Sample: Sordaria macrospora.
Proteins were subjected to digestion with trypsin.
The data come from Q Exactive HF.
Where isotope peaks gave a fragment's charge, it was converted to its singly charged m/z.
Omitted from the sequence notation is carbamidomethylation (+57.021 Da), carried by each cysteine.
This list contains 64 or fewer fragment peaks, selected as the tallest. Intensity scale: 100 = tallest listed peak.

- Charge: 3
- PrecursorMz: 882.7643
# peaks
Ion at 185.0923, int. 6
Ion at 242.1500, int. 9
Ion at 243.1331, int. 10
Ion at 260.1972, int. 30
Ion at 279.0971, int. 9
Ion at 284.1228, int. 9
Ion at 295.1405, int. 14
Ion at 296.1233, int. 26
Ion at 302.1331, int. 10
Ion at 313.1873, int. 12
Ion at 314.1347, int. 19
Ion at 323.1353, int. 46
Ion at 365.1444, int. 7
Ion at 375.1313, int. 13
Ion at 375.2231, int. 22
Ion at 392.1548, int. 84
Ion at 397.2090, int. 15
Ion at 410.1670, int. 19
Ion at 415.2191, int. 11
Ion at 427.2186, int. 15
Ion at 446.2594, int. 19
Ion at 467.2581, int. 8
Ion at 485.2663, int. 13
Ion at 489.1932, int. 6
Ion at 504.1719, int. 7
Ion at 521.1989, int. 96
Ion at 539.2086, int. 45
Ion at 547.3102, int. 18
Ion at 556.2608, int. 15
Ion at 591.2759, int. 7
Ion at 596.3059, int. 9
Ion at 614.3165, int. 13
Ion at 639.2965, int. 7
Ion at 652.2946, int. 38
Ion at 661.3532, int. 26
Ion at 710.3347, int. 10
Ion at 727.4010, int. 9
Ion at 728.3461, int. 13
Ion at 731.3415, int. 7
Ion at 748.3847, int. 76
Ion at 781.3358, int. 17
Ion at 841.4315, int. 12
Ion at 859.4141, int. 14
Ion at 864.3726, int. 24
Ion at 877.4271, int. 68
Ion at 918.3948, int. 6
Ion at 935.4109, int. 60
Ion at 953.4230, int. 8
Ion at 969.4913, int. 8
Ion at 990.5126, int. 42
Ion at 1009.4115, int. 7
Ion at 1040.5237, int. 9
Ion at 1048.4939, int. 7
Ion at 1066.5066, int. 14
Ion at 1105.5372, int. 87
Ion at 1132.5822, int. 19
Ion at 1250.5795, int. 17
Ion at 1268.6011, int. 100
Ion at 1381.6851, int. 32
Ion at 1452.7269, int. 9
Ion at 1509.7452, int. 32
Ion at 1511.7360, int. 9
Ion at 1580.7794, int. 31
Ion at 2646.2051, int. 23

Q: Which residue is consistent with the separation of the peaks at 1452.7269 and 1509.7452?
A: They sit 57.0183 apart, and that matches glycine (G) (residue mass 57.0215).

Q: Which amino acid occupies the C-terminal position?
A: Lysine, K.

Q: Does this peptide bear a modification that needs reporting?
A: Yes, record cyclisation to pyroglutamate on the N-terminus.

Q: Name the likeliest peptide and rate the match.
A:
1. [Gln->pyro-Glu]-QNPSELETAIAGALYDLESNTADLK (99%)

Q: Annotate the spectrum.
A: 185.0923 is int. PS | 242.1500 is int. IAG | 243.1331 is int. EL | 260.1972 is y2 | 279.0971 is int. YD | 284.1228 is int. ETA-H2O | 295.1405 is a3 | 296.1233 is int. PSE-H2O | 302.1331 is int. ETA | 313.1873 is int. AIAG | 314.1347 is int. PSE | 323.1353 is b3 | 375.2231 is y3 | 392.1548 is b4-H2O | 410.1670 is b4 | 415.2191 is int. LETA | 427.2186 is int. PSEL | 446.2594 is y4 | 521.1989 is b5-H2O | 539.2086 is b5 | 547.3102 is y5 | 556.2608 is int. PSELE | 652.2946 is b6 | 661.3532 is y6 | 748.3847 is y7 | 781.3358 is b7 | 859.4141 is y8-H2O | 864.3726 is b8-H2O | 877.4271 is y8 | 935.4109 is b9-H2O | 953.4230 is b9 | 990.5126 is y9 | 1048.4939 is b10-H2O | 1066.5066 is b10 | 1105.5372 is y10 | 1268.6011 is y11 | 1381.6851 is y12 | 1452.7269 is y13 | 1509.7452 is y14 | 1580.7794 is y15

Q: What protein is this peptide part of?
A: 40S ribosomal protein S7 (SMACR_06672, A0A8S8ZP33), residues 17 to 41.

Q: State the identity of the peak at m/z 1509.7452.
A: The signal at m/z 1509.7452 is annotated y14: the last 14 residues (GALYDLESNTADLK), charge 1+.